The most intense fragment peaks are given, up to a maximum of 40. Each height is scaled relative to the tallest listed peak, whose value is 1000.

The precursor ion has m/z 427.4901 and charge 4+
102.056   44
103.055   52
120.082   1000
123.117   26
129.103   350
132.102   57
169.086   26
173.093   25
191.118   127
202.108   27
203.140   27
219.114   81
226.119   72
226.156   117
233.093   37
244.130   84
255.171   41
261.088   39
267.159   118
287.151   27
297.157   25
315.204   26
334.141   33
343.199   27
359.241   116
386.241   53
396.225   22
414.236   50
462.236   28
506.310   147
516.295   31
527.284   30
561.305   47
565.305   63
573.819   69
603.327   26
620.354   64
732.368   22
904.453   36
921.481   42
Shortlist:
#1 FADKVPKTAENFRAL (99%)
Mods: none | Formula: C78H123N21O22 | Error: +9.4 ppm | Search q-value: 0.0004 | Source protein: Peptidyl-prolyl cis-trans isomerase A (Ppia, P17742) | Protein positions: 25-39 | Protein's organism: Mus musculus
Ions assigned: 132.10 -> y1 | 203.14 -> y2 | 359.24 -> y3 | 506.31 -> y4 | 620.35 -> y5 | 921.48 -> y8 | 573.82 -> y10++ | 219.11 -> b2 | 334.14 -> b3 | 462.24 -> b4 | 561.31 -> b5 | 603.33 -> y5-NH3 | 732.37 -> y6-NH3 | 904.45 -> y8-NH3 | 565.31 -> y10-NH3++ | 191.12 -> a2 | 173.09 -> internal TA | 226.16 -> internal PK | 244.13 -> internal DK | 343.20 -> internal DKV | 414.24 -> internal ADKV | 527.28 -> internal PKTAE | 102.06 -> imm E | 120.08 -> imm F

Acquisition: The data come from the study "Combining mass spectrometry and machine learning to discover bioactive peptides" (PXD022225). Derived from Mus musculus. Conditions of this sample: material: brain; strain: C57BL/KS; genotype: Lepr db/+; health: lean control; time: age 15 weeks. A protease was not used on the sample before the peptides were measured. How were the ions fragmented? By HCD.